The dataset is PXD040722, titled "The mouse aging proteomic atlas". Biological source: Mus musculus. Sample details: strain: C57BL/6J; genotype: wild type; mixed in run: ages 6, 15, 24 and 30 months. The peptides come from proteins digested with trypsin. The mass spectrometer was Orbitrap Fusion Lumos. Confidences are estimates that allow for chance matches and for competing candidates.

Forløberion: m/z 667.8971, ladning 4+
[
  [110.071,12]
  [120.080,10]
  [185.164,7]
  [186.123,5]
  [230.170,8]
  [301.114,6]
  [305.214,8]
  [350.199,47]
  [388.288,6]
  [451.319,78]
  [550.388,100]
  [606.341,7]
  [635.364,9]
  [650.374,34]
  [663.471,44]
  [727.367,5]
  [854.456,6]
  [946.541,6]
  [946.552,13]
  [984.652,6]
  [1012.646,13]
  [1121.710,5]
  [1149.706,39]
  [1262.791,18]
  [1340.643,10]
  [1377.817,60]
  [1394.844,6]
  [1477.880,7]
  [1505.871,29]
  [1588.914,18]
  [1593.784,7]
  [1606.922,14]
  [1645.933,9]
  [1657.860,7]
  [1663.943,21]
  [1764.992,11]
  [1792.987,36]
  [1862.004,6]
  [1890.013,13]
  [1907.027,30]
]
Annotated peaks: 110.071 imm(H); 301.114 int GEN; 305.214 whole tag; 451.319 y1; 550.388 y2; 663.471 y3; 984.652 a6; 1012.646 b6; 1121.710 a7; 1149.706 b7; 1262.791 b8; 1377.817 b9; 1477.880 a10; 1505.871 b10; 1588.914 b11-18; 1606.922 b11; 1645.933 b12-18; 1663.943 b12; 1764.992 a13; 1792.987 b13; 1890.013 b14-17; 1907.027 b14
Candidate: (tmtpro)-LERPVIHIDQTGENVIVK(tmtpro) - 0.99
Share of listed intensity explained: 74%
Bonds covered: 12 of 17
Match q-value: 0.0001
Residues the ladder does not order: L1-I6